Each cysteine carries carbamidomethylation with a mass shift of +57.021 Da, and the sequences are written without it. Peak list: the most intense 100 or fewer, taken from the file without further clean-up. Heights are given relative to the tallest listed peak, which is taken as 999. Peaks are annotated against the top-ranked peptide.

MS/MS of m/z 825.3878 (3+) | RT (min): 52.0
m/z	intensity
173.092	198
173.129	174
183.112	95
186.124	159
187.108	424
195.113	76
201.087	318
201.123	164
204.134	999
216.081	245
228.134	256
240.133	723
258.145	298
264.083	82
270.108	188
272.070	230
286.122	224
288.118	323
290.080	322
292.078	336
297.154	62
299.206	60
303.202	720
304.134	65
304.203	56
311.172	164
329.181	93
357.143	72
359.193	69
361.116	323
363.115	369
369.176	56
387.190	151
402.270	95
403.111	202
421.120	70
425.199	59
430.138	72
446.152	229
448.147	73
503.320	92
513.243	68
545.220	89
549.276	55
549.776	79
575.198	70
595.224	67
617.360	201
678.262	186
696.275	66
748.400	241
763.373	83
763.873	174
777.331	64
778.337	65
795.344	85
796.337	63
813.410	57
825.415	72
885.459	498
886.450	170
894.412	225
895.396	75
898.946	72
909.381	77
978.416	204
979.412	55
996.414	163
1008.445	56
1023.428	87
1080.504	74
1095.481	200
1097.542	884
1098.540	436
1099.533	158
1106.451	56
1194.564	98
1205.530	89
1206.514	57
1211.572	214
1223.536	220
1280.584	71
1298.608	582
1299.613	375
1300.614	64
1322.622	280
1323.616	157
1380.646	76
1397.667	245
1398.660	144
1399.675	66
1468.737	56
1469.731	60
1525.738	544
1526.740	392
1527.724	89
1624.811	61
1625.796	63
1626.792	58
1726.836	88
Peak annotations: y2 at 204.134, y3 at 303.202, y4 at 402.270, y5 at 503.320, y6 at 617.360, y7 at 748.400, y8 at 885.459, y10 at 1097.542, y10 2+ at 549.276, y11 at 1211.572, y12 at 1298.608, y13 at 1397.667, y14 at 1468.737, y15 at 1525.738, y15 2+ at 763.373, y16 at 1624.811, y18 2+ at 898.946, b2 at 187.108, b3 at 258.145, b4 at 387.190, b6 at 678.262, y2-H2O at 186.124, y10-NH3 at 1080.504, y11-NH3 at 1194.564, y12-H2O at 1280.584, y13-NH3 at 1380.646, b3-H2O at 240.133, b4-H2O at 369.176, a4 at 359.193, internal AT at 173.092, internal TV-CO at 173.129, internal TV-H2O at 183.112, internal AE at 201.087, internal TV at 201.123, internal VGA at 228.134, internal CM-CO at 264.083, internal SAE-H2O at 270.108, internal EC-H2O at 272.070, internal MAT-H2O at 286.122, internal SAE at 288.118, internal EC at 290.080, internal CM at 292.078, internal MAT at 304.134, internal ATVG at 329.181, internal AEC at 361.116, internal CMA at 363.115, internal ECM-H2O at 403.111, internal ECM at 421.120, internal SAEC at 448.147, internal PDHMN at 595.224, internal PDHMNT at 696.275, y3 iso1 at 304.203, y10 iso1 at 1098.540, y12 iso1 at 1299.613, y12 iso2 at 1300.614, y13 iso1 at 1398.660, y14 iso1 at 1469.731, y15 iso1 at 1526.740
Proposed peptide: VSAECMATVGAVSNPDHMNTVVGK
P(correct): 99%
Modified residues: only the fixed ones
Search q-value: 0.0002
Neutral mass: 2473.142 Da
Order taken from the database: V1-S2, C5-M6, A7-T8, P15-D16, G23-K24

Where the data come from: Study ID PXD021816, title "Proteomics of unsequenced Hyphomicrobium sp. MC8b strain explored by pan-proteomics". The sample is from Hyphomicrobium sp. MC8b. The sample: strain: MC8b; material: cells; medium: mineral minimal medium; time: exponential phase; genome: PRJEB40967. Proteins were proteolysed with trypsin. Spectrometer: Q Exactive HF.